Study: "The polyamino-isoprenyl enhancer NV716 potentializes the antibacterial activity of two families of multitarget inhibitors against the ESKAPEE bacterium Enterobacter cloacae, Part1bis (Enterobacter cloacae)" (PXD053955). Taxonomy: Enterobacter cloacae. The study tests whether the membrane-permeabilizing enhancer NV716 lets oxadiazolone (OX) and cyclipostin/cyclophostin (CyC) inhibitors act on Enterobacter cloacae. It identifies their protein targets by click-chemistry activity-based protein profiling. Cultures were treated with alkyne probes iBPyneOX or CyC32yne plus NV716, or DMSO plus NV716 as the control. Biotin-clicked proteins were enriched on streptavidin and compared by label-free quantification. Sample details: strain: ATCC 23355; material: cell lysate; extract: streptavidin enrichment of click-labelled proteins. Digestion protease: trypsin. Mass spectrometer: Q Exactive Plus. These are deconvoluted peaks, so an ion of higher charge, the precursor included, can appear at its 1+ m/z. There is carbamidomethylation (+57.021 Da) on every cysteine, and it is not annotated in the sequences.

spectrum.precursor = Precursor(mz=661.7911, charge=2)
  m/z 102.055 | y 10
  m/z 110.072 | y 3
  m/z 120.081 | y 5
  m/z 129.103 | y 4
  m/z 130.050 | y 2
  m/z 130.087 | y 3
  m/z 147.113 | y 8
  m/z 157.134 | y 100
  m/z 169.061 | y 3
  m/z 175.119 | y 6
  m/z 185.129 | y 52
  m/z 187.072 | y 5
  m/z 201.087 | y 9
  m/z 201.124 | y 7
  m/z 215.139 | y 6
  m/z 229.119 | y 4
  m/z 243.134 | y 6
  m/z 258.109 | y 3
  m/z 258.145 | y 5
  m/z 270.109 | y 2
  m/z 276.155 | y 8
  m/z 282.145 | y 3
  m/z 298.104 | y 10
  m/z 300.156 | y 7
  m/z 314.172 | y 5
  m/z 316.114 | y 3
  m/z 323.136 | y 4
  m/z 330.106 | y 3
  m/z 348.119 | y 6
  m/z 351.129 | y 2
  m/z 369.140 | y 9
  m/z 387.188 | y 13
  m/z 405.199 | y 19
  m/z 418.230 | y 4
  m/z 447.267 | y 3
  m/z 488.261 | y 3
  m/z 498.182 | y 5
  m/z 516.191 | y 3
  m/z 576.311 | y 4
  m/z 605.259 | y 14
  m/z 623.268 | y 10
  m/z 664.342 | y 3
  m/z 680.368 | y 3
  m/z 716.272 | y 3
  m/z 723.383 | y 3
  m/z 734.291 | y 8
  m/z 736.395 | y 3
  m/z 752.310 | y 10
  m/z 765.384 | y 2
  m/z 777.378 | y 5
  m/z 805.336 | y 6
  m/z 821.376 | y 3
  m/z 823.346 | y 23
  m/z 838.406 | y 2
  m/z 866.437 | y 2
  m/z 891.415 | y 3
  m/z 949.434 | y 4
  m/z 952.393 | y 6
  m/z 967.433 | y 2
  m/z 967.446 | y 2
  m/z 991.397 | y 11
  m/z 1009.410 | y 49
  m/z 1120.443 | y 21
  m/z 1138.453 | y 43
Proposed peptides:
1. ALEWADSQSCR (99%)
PTMs: only the fixed ones | Chemical formula: C54H83N17O20S | Calculated monoisotopic mass: 1321.5721 Da | Intensity explained: 60% | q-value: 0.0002 | Protein's organism: Enterobacter cloacae | Precursor neutral mass: 1321.568 Da | Order not shown by the fragments: A1-L2, D6-C10
Peak assignments: imm(E) at 102.055, a2 at 157.134, y1 at 175.119, b2 at 185.129, int(AD) at 187.072, int(LE-CO) at 215.139, int(LE) at 243.134, b3 at 314.172, y6-H2O at 734.291, y6 at 752.310, y7-H2O at 805.336, y7 at 823.346, y8-H2O at 991.397, y8 at 1009.410, y9-H2O at 1120.443, y9 at 1138.453